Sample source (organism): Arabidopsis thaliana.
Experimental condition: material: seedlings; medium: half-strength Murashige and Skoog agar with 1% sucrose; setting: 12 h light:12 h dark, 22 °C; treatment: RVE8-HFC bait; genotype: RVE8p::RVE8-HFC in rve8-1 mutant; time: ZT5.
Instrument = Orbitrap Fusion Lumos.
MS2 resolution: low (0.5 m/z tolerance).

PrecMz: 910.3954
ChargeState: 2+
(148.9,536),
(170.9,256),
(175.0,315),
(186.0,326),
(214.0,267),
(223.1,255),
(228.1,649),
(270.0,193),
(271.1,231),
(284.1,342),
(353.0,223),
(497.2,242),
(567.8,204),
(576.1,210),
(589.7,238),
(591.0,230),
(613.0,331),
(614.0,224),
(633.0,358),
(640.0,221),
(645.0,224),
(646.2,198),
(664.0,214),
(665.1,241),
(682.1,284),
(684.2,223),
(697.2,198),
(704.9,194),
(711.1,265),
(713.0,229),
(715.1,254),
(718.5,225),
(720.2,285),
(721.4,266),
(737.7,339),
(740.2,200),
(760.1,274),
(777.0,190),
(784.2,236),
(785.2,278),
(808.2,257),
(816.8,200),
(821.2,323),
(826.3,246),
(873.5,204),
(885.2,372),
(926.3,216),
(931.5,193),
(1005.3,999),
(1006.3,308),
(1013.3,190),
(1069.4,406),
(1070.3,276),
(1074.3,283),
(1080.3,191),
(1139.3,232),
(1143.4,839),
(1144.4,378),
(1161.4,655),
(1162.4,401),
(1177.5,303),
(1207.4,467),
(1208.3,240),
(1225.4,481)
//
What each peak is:
y(1) +R: 175.0
y(6): 640.0
y(7) +G: 697.2
y(8) +S: 784.2
y(9) +T: 885.2
y(11) +PS: 1069.4
b(2) +GL: 170.9
b(3) +L: 284.1
b(5) +NV: 497.2
y(13)-H3PO4: 1225.4
y(11) 13C: 1070.3
Proposed peptide: GLLNVSS[Phospho]PSTSGM[Oxidation]GSSSR [55%]; or GLLNVS[Phospho]SPSTSGM[Oxidation]GSSSR [45%]
Too few site-determining ions to place the modification firmly.
Source protein: Protein REVEILLE 8 (RVE8, Q8RWU3) | Position in protein: 176-193 | Species: Arabidopsis thaliana